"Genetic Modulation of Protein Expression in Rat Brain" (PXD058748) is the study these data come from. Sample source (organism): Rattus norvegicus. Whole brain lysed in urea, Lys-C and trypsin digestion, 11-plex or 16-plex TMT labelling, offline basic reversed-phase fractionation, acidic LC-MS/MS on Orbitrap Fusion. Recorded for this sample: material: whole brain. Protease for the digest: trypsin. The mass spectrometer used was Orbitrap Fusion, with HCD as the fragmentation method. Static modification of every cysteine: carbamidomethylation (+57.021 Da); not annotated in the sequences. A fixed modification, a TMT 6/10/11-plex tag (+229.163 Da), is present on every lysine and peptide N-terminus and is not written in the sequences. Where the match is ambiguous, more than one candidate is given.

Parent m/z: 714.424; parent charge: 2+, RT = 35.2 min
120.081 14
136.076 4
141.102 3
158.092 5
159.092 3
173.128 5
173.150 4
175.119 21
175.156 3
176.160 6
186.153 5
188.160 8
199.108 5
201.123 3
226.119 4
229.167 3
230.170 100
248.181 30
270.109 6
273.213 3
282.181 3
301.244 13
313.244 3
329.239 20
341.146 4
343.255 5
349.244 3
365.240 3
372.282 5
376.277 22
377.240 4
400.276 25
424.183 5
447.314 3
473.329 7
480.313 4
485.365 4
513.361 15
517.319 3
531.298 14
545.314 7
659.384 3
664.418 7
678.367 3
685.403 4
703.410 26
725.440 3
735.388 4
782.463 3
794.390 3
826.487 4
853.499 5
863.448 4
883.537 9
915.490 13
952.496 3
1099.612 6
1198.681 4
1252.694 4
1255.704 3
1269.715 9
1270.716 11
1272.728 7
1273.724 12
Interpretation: VALPDGATVTVR - confident
PTMs: only the fixed ones | Chemical formula: C60[13C]4H111N16[15N]O19 | Explained intensity: 51% | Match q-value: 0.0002 | From protein: Sorting nexin-27 (Snx27, Q8K4V4) | Position in protein: 277-288 | Organism: Rattus norvegicus | Measured neutral mass: 1426.833 Da | Order not shown by the fragments: P4-D5, T8-V11
Fragment ions:
120.081 14 none
136.076 4 none
141.102 3 none
158.092 5 y1-NH3
159.092 3 none
173.128 5 none
173.150 4 none
175.119 21 y1
175.156 3 none
176.160 6 none
186.153 5 none
188.160 8 none
199.108 5 none
201.123 3 none
226.119 4 none
229.167 3 none
230.170 100 cleaved tag
248.181 30 none
270.109 6 int. PDG
273.213 3 none
282.181 3 int. ALP
301.244 13 a1
313.244 3 none
329.239 20 b1
341.146 4 int. PDGA
343.255 5 none
349.244 3 none
365.240 3 none
372.282 5 a2
376.277 22 none
377.240 4 none
400.276 25 b2
424.183 5 none
447.314 3 none
473.329 7 none
480.313 4 none
485.365 4 a3
513.361 15 b3
517.319 3 none
531.298 14 none
545.314 7 none
659.384 3 none
664.418 7 none
678.367 3 none
685.403 4 y7-H2O
703.410 26 y7
725.440 3 b5
735.388 4 none
782.463 3 b6
794.390 3 none
826.487 4 none
853.499 5 b7
863.448 4 none
883.537 9 none
915.490 13 y9
952.496 3 none
1099.612 6 y11
1198.681 4 none
1252.694 4 none
1255.704 3 none
1269.715 9 none
1270.716 11 none
1272.728 7 none
1273.724 12 none